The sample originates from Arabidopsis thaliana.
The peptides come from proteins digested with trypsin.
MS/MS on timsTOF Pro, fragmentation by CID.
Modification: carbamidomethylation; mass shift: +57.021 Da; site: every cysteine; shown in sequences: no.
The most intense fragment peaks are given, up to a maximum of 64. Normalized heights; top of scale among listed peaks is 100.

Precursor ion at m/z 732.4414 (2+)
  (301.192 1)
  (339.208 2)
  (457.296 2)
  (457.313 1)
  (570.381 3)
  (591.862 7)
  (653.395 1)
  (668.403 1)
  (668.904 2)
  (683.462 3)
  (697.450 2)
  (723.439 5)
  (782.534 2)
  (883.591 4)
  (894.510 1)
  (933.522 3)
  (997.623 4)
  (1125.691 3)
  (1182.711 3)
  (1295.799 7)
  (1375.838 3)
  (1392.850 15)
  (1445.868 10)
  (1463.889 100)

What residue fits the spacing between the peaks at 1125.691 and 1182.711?
The residue matching the gap of 57.020 is glycine (G), residue mass 57.021.

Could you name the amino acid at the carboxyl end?
K, lysine.

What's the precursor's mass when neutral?
Multiplying (m/z − 1.00728) by 2 gives a neutral mass of 1462.868 Da.

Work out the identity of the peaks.
301.192 [y3 +GPK] | 457.296 [y4 +R] | 570.381 [y5 +L] | 683.462 [y6 +L] | 782.534 [y7 +V] | 883.591 [y8 +T] | 997.623 [y9 +N] | 1125.691 [y10 +Q] | 1182.711 [y11 +G] | 591.862 [y11^2+] | 1295.799 [y12 +L] | 1392.850 [y13 +P] | 339.208 [b4] | 894.510 [b9] | 1375.838 [y13-NH3] | 723.439 [precursor-H2O^2+] | 1463.889 [precursor]

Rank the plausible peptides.
* APLGQNTVLLRGPK | 99%

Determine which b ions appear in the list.
b4 and b9.

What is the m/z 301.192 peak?
Ion y3 is the peak at m/z 301.192: the last 3 residues (GPK), charge 1+.

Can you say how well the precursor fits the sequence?
Referenced to the computed m/z of 732.4383, the error is +4.3 ppm.

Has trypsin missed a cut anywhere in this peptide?
Missed cleavages: 1; C-terminal to R11.